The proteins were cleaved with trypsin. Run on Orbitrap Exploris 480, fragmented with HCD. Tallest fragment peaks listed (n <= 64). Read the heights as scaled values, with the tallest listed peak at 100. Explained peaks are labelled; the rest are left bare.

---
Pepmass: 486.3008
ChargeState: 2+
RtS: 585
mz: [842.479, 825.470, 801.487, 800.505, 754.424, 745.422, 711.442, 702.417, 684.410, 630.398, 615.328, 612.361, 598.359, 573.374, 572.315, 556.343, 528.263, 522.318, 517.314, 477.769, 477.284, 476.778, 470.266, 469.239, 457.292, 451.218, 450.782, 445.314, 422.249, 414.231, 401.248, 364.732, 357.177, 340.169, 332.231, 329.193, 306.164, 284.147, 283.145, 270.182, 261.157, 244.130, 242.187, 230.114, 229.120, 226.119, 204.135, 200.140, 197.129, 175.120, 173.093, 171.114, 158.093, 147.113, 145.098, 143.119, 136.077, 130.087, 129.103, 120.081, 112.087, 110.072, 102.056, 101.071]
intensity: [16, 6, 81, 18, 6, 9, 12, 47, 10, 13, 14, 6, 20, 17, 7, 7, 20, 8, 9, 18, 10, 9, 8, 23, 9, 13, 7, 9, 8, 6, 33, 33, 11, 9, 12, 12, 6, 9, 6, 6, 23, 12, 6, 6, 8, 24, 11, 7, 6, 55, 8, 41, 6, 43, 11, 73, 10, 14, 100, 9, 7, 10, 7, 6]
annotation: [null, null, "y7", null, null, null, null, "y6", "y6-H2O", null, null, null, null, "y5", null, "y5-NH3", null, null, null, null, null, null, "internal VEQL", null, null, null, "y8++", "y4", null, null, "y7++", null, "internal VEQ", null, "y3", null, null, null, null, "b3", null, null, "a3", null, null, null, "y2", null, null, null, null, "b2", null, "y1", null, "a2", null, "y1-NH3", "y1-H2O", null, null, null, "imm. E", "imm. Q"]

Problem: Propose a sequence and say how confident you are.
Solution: AVVEQLKGK
Match confidence: 0.99

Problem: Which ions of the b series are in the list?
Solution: b2 and b3.